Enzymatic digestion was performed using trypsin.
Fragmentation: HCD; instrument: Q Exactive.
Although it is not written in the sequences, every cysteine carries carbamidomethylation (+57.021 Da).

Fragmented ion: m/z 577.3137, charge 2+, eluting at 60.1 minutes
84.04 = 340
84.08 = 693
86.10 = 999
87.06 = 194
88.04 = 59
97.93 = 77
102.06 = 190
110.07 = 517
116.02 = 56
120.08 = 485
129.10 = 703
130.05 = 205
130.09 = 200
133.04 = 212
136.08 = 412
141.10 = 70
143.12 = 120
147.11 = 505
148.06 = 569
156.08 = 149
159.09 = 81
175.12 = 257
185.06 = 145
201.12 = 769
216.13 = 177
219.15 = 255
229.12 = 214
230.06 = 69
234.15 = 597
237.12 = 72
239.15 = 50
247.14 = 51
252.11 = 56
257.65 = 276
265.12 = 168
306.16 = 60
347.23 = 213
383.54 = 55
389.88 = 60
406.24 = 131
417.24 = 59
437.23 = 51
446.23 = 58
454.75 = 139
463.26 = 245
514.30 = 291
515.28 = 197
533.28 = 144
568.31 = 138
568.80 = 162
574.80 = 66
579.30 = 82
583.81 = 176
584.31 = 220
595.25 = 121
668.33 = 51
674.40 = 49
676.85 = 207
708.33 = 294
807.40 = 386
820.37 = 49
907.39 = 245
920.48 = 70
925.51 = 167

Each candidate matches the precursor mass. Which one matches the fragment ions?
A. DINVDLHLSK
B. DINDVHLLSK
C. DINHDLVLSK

DINHDLVLSK, labeled C. Totals of matched b and y ions: 9 for A, 9 for B and 12 for C.

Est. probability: 99%
Matched peaks:
84.08  imm(K-NH3)
86.10  imm(L/I)
87.06  imm(N)
88.04  a1
110.07  imm(H)
129.10  y1-H2O
130.09  y1-NH3
147.11  y1
201.12  a2
216.13  y2-H2O
229.12  b2
234.15  y2
252.11  NH internal
347.23  y3
406.24  y7^2
454.75  y8-NH3^2
463.26  y8^2
568.31  p-H2O^2
568.80  p-NH3^2
595.25  b5
674.40  y6
708.33  b6
807.40  b7
920.48  b8
925.51  y8